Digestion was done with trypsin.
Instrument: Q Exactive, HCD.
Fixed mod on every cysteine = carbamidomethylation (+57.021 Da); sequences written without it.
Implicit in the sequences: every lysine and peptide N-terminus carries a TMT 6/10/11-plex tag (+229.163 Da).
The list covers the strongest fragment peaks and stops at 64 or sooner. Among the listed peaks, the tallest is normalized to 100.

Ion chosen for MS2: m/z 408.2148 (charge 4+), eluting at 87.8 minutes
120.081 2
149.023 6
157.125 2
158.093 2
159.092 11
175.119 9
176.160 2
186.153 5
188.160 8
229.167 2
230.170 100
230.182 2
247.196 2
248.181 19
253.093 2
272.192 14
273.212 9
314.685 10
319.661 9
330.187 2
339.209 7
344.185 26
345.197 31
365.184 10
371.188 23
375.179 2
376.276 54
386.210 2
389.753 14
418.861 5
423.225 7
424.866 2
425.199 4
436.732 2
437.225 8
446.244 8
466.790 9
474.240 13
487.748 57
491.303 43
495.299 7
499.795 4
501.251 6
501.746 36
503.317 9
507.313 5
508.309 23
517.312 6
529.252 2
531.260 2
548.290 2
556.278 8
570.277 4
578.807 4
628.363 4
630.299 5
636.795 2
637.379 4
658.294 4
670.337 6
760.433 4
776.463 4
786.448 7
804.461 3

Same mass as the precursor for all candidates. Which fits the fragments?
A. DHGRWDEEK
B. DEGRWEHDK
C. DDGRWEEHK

Answer: B
Matched b and y ion counts: 3 for A, 14 for B and 4 for C.

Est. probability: 0.99
Peak annotations: 376.276 [y1], 491.303 [y2], 628.363 [y3], 314.685 [y3^2+], 578.807 [y7^2+], 386.210 [y7^3+], 345.197 [b1], 474.240 [b2], 531.260 [b3], 344.185 [b4^2+], 437.225 [b5^2+], 501.746 [b6^2+], 570.277 [b7^2+], 418.861 [b8^3+], 670.337 [b4-NH3], 446.244 [a2], 529.252 [int. EGRW], 159.092 [W immonium], 230.170 [tag ion]